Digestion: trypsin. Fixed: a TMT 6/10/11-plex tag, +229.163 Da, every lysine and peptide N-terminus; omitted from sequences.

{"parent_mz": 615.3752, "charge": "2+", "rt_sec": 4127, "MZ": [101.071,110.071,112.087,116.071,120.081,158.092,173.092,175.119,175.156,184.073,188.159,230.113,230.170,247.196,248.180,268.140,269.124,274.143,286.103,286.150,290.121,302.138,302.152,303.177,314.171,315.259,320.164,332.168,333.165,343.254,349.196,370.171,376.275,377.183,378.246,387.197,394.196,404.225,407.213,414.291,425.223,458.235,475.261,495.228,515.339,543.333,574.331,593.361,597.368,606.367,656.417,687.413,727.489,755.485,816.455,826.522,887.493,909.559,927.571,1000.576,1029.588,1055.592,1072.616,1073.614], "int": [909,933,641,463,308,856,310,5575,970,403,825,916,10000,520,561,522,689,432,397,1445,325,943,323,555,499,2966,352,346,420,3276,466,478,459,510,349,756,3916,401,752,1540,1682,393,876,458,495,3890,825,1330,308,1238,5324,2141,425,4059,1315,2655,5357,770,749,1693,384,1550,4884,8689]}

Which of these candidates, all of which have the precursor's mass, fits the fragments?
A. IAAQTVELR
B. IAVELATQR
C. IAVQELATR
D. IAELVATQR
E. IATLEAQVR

The answer is D. b and y ions that find a matching peak: 5 for A, 11 for B, 5 for C, 15 for D and 6 for E.

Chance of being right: 99%
What each peak is: Q immonium (101.07), R-NH3 immonium (112.09), y1-NH3 (158.09), AT internal (173.09), y1 (175.12), TQ internal (230.11), cleaved tag (230.17), y2-NH3 (286.15), y2 (303.18), AEL internal (314.17), a1 (315.26), b1 (343.25), y3-NH3 (387.20), y3 (404.23), b2 (414.29), y4-NH3 (458.24), y4 (475.26), a3 (515.34), b3 (543.33), y5 (574.33), prec-H2O^2 (606.37), b4 (656.42), y6 (687.41), a5 (727.49), b5 (755.49), y7 (816.46), b6 (826.52), y8 (887.49), b7-H2O (909.56), b7 (927.57)